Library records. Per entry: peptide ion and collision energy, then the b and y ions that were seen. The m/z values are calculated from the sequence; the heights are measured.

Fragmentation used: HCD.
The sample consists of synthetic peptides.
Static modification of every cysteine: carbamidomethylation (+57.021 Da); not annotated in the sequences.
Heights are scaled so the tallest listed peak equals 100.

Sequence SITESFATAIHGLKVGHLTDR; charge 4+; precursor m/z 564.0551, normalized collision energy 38
175.119 49 y1
201.123 50 b2
302.171 7 b3
309.179 2 y8+++
321.172 8 y5++
349.683 6 y6++
391.194 19 y3
399.217 4 y7++
411.567 16 y11+++
449.261 3 y12+++
463.264 9 y8++
472.941 3 y13+++
486.265 1 b14+++
504.278 27 y4
506.623 8 y14+++
519.806 3 y9++
530.302 7 y15+++
548.317 27 y10++
579.325 4 y16+++
608.336 11 y17+++
616.847 100 y11++
641.337 19 y5
673.389 27 y12++
698.358 57 y6
708.907 27 y13++
759.431 51 y14++
794.950 45 y15++
797.426 40 y7
868.484 17 y16++
912.000 30 y17++
925.521 32 y8
976.521 3 y18++
1038.605 14 y9
1095.627 63 y10
1232.686 38 y11
1345.770 6 y12
1416.807 3 y13
1517.855 1 y14

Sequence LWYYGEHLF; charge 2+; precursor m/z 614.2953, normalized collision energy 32
166.086 18 y1
279.170 5 y2
300.171 75 b2
416.229 32 y3
463.234 3 b3
545.272 5 y4
602.293 28 y5
765.357 44 y6
928.420 100 y7
949.420 6 b7
1114.499 12 y8

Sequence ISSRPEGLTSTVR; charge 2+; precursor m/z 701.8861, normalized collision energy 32
175.119 48 y1
201.123 11 b2
274.187 5 y2
375.235 3 y3
420.732 2 b8++
444.257 35 b4
462.267 5 y4
471.256 7 b9++
480.261 17 y9++
558.312 4 y10++
563.315 6 y5
601.828 8 y11++
645.344 6 y12++
670.352 17 b6
676.399 3 y6
727.373 5 b7
733.420 24 y7
840.457 8 b8
862.463 6 y8
941.505 14 b9
959.516 100 y9
1028.537 7 b10
1129.585 14 b11
1228.653 13 b12